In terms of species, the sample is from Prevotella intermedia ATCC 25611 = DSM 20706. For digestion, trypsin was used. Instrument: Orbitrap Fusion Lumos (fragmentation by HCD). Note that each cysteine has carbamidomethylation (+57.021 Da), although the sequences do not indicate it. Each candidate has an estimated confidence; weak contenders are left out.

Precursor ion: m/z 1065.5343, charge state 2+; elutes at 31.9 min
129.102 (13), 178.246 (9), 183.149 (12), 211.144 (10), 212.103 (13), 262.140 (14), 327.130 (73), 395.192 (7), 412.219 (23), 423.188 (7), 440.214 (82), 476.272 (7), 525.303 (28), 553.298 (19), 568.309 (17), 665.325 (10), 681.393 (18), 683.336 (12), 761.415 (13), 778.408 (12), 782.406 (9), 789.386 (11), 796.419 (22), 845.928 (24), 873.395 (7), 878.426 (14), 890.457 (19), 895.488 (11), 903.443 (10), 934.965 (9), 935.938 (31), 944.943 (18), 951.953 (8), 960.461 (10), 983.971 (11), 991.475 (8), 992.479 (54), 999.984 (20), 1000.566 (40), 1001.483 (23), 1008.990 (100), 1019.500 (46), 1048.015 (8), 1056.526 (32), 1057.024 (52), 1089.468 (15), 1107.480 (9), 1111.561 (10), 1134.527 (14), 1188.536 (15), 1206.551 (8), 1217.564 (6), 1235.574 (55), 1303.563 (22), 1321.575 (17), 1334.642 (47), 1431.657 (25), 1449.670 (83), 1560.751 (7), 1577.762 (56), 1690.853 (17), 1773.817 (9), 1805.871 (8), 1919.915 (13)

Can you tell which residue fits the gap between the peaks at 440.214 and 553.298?
Observed 113.084, residue mass 113.084, matched to leucine or isoleucine (L/I).

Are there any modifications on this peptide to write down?
No reportable modification.

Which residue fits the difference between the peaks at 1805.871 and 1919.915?
The two peaks differ by 114.044; this matches asparagine (N), residue mass 114.043.

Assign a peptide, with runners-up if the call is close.
IPNDLKDVTDEERETIDK
Estimated probability: 99%

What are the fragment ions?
[(129.102, "y1-H2O"), (183.149, "a2"), (211.144, "b2"), (212.103, "PN internal"), (262.140, "y2"), (327.130, "PND internal"), (412.219, "a4"), (423.188, "b4-NH3"), (440.214, "b4"), (476.272, "y4"), (525.303, "a5"), (553.298, "b5"), (568.309, "PNDLK internal"), (681.393, "b6"), (683.336, "PNDLKD internal"), (761.415, "y6"), (778.408, "b7-H2O"), (789.386, "y13 2+"), (796.419, "b7"), (845.928, "y14 2+"), (878.426, "b15 2+"), (890.457, "y7"), (895.488, "b8"), (903.443, "y15 2+"), (934.965, "b16 2+"), (951.953, "y16-NH3 2+"), (960.461, "y16 2+"), (983.971, "b17-NH3 2+"), (992.479, "b17 2+"), (999.984, "y17-H2O 2+"), (1001.483, "y8-H2O"), (1008.990, "y17 2+"), (1019.500, "y8"), (1056.526, "p-H2O 2+"), (1057.024, "p-NH3 2+"), (1111.561, "b10"), (1134.527, "y9"), (1217.564, "y10-H2O"), (1235.574, "y10"), (1334.642, "y11"), (1431.657, "y12-H2O"), (1449.670, "y12"), (1560.751, "y13-NH3"), (1577.762, "y13"), (1690.853, "y14"), (1805.871, "y15"), (1919.915, "y16")]